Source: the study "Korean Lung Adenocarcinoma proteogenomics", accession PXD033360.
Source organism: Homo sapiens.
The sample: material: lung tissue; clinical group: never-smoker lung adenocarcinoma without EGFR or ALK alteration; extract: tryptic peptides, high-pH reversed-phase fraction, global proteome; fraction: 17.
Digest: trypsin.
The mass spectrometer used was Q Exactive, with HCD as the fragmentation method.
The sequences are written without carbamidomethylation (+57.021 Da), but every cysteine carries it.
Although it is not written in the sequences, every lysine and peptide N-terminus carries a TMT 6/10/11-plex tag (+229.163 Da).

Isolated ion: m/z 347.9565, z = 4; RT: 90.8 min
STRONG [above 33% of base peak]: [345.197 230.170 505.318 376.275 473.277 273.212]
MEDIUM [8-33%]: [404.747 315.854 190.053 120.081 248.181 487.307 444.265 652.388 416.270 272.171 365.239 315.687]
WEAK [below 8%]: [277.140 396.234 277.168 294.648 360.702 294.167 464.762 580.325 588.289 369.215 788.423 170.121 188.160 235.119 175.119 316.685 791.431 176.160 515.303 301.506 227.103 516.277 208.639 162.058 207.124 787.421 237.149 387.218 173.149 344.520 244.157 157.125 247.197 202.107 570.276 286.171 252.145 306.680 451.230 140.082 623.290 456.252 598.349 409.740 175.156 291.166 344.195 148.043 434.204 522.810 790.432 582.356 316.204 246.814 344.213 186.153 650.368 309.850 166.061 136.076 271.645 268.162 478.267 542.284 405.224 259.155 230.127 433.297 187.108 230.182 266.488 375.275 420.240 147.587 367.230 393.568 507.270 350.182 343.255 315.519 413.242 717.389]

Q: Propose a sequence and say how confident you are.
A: DVHRFEK
Estimated confidence: near certain

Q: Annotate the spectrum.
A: 345.197 (b1+) | 230.170 (tag ion) | 505.318 (y2+) | 376.275 (y1+) | 473.277 (y5++) | 404.747 (y4++) | 315.854 (y5+++) | 120.081 (immonium F) | 487.307 (y2-H2O+) | 444.265 (b2+) | 652.388 (y3+) | 416.270 (a2+) | 396.234 (y4-NH3++) | 360.702 (b4-NH3++) | 294.167 (int HR) | 464.762 (y5-NH3++) | 369.215 (b4++) | 244.157 (y2-H2O++) | 570.276 (int HRFE) | 291.166 (b3++) | 522.810 (y6++) | 507.270 (b6++)

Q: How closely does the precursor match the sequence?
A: Taking 347.9567 as the calculated m/z, the error equals -0.6 ppm.

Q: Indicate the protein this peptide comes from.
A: Ras-related GTP-binding protein A (RRAGA, Q7L523), residues 224 to 230.

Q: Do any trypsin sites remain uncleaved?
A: 1 (after R4).